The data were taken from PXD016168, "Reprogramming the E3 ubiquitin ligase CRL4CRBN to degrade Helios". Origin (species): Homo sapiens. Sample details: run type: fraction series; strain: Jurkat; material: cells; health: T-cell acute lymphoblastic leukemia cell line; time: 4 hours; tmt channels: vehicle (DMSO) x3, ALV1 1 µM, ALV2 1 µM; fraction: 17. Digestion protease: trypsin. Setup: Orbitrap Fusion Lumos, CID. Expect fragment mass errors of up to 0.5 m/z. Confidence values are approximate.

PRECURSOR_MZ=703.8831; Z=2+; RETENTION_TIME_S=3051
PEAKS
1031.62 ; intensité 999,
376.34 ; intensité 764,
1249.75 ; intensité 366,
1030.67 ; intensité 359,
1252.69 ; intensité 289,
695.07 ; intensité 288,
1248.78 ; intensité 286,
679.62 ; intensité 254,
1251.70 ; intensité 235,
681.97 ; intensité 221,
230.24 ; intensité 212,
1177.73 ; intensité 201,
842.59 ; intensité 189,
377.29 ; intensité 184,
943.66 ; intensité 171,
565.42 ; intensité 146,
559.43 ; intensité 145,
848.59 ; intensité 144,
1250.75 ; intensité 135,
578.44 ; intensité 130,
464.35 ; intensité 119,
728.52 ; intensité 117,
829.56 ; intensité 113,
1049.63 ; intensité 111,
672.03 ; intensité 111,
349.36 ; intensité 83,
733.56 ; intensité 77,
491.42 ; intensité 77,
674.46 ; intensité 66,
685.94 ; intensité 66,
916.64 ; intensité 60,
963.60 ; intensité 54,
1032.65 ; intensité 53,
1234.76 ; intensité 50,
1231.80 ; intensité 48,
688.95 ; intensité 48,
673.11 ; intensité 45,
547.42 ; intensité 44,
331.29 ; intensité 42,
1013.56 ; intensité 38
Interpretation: [TMT6plex]-FSTYTSDK[TMT6plex]
Probability correct: 0.99
Molecular formula: C58[13C]8H101N11[15N]2O20
Theoretical neutral mass: 1405.7495 Da
Cleavages seen: 7 of 7
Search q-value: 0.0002
Protein match: Zinc finger CCCH domain-containing protein 15 (ZC3H15, Q8WU90)
Position in protein: 355-362
Taxon: Homo sapiens
What each peak is:
b7	1031.62
y1	376.34
y7	1030.67
precursor-H2O^2	695.07
y4	679.62
y5	842.59
y6	943.66
b3	565.42
y3	578.44
b2	464.35
b4	728.52
b5	829.56
a1	349.36
y2	491.42
b6	916.64
b7 13C	1032.65
b3-H2O	547.42
y4-H2O^2	331.29